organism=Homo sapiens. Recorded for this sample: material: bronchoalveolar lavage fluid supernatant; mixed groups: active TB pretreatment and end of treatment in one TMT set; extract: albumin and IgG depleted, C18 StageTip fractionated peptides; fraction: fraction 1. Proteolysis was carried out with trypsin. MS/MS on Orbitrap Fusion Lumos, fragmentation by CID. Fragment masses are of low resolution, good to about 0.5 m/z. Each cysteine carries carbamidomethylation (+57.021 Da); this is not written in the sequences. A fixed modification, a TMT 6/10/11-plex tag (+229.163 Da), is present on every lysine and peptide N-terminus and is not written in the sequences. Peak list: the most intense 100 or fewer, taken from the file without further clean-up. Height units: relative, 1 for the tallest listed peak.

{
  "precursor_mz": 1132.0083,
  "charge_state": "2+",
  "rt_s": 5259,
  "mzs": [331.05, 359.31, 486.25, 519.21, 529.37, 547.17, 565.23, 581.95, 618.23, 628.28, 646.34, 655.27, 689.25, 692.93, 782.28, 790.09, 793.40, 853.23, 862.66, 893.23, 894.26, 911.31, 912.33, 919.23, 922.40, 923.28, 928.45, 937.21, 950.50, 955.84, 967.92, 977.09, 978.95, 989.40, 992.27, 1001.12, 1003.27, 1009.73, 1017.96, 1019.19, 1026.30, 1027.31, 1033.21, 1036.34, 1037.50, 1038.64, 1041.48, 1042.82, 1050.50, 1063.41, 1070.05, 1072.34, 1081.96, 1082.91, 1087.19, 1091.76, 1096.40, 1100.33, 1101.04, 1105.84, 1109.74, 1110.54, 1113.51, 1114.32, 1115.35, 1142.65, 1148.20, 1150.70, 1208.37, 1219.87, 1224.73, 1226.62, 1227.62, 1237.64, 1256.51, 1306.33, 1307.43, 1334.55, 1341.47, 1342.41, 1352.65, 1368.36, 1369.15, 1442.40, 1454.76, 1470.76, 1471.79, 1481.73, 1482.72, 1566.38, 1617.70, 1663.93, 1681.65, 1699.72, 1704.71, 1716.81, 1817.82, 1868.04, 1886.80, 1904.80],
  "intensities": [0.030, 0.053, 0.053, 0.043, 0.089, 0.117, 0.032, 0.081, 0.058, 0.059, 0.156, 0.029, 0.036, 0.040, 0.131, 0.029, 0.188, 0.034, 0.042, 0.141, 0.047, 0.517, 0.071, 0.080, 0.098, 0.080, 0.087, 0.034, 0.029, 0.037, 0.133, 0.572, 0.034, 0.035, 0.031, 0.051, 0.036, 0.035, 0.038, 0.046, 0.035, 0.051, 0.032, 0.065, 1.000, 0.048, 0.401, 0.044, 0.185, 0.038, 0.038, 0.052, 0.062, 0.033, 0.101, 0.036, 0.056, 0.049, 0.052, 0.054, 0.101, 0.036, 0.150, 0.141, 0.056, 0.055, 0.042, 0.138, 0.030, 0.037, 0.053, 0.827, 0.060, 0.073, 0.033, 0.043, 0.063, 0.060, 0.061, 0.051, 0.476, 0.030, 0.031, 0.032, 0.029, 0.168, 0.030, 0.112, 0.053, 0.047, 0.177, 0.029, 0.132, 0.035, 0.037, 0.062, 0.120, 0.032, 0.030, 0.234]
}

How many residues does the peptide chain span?
The peptide is 17 residues long.

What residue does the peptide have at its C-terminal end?
Tyrosine, Y.

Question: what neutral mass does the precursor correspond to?
Neutral mass: 2262.002 Da; formula: (m/z − 1.00728) × 2.

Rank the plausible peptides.
ESTVFEDLSDEAERDEY [firm, 99%]

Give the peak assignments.
1037.50 b7, 1226.62 y10, 977.09 b15 2+, 911.31 y7, 1352.65 b10, 1041.48 b16 2+, 1904.80 y16, 793.40 b5, 1617.70 y13, 1470.76 y12, 646.34 b4, 1113.51 y9, 893.23 y7-H2O, 1150.70 b8, 1681.65 b13, 782.28 y6, 1817.82 y15, 547.17 b3, 1481.73 b11, 922.40 b6, 529.37 b3-H2O, 1237.64 b9, 912.33 y7 isotope, 1716.81 y14, 1341.47 y11, 1334.55 b10-H2O, 1227.62 y10 isotope, 628.28 b4-H2O, 618.23 a4, 1096.40 y9-NH3, 359.31 b1, 1482.72 b11 isotope, 1342.41 y11 isotope, 1038.64 b7 isotope, 519.21 a3, 1026.30 y8, 1699.72 y14-NH3, 565.23 y4-NH3, 1471.79 y12 isotope, 1886.80 y16-H2O